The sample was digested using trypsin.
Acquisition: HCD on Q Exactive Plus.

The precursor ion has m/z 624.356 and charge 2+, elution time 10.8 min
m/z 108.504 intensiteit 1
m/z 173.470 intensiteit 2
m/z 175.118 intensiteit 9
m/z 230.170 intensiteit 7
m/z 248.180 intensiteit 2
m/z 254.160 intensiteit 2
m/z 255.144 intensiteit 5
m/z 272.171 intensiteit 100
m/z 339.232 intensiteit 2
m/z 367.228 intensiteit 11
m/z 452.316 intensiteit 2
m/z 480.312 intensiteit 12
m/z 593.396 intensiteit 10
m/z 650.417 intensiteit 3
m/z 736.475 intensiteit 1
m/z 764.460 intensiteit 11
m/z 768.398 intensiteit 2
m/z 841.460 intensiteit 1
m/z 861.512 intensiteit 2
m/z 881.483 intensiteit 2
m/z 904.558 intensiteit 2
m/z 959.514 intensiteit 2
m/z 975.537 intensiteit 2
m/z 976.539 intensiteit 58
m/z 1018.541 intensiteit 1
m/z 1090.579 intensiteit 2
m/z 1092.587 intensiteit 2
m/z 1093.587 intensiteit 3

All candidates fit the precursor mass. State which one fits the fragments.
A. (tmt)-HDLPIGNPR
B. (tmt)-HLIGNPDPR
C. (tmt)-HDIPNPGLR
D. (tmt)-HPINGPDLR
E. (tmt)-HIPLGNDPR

B, i.e. (tmt)-HLIGNPDPR.

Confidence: 0.99
Peak labels: 175.118 is y1 | 230.170 is cleaved tag | 254.160 is y2-H2O | 255.144 is y2-NH3 | 272.171 is y2 | 339.232 is a1 | 367.228 is b1 | 452.316 is a2 | 480.312 is b2 | 593.396 is b3 | 650.417 is b4 | 764.460 is b5 | 768.398 is y7 | 861.512 is b6 | 881.483 is y8 | 959.514 is b7-NH3 | 976.539 is b7